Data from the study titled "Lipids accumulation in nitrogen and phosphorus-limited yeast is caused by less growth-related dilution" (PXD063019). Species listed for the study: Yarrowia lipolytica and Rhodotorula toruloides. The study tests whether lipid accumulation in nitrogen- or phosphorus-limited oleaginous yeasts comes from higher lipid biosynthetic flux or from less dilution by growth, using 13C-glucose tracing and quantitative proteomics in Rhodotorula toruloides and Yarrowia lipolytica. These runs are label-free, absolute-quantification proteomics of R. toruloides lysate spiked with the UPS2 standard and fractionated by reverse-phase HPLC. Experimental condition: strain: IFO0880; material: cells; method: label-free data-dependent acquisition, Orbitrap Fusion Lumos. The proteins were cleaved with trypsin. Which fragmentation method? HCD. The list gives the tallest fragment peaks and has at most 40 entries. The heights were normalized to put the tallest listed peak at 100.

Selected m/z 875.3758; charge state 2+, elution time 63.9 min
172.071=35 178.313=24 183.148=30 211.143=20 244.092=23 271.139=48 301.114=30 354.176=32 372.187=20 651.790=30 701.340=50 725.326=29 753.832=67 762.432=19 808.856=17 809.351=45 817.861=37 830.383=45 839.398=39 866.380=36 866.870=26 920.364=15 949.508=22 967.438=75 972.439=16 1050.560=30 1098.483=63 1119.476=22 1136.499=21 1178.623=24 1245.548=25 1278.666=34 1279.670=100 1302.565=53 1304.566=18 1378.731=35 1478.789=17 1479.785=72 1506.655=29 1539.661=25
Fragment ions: y5 (701.340); y6 +E (830.383); y7 +H (967.438); y8 +M (1098.483); y9 +F (1245.548); y10 +G (1302.565); y10(2+) (651.790); y11(2+) +F (725.326); y12 +G (1506.655); y12(2+) (753.832); y13(2+) +Q (817.861); b2 +DQ (244.092); b3 +G (301.114); b8 (920.364); y13-H2O(2+) (808.856); y13-NH3(2+) (809.351); precursor-H2O(2+) (866.380); precursor-NH3(2+) (866.870)
Ranking:
* DQGFGFMHEGQC[Nethylmaleimide]IR, probability 99%
Mods: N-ethylmaleimide on C12 | Calculated mass: 1748.7399 Da | Mass error: -1.6 ppm | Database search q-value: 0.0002 | Precursor neutral mass: 1748.737 Da | Order not shown by the fragments: G10-R14